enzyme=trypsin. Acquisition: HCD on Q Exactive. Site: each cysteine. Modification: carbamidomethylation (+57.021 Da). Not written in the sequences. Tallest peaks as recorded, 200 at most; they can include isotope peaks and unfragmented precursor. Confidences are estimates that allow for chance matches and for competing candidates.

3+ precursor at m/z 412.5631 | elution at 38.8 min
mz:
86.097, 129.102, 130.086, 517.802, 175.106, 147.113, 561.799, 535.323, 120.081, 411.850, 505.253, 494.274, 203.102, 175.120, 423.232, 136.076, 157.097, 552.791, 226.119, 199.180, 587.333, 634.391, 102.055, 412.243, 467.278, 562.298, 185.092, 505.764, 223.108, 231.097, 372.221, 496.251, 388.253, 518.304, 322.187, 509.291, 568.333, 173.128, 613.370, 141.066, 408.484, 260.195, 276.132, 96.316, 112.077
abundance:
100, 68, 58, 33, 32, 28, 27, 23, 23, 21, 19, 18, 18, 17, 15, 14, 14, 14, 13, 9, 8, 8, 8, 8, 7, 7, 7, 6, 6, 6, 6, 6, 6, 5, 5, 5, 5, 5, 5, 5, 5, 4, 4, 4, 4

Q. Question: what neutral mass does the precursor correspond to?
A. In daltons, 1234.667, from (m/z − 1.00728) × 3.

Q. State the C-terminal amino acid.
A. That is arginine (R).

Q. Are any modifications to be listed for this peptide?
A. The answer is no.

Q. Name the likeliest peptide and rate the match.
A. LIRETEATFR
How sure: very high, 99%
Runners-up: none found

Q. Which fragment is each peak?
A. {"86.097": "imm(L/I)", "102.055": "imm(E)", "120.081": "imm(F)", "175.120": "y(1)", "199.180": "a(2)", "322.187": "y(2)", "423.232": "y(3)", "494.274": "y(4)", "496.251": "y(8)-H2O(2+)", "505.253": "y(8)(2+)", "552.791": "y(9)-H2O(2+)", "561.799": "y(9)(2+)", "562.298": "y(9)(2+)+i", "613.370": "b(5)"}

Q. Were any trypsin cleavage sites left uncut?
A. 1, on the C-terminal side of R3.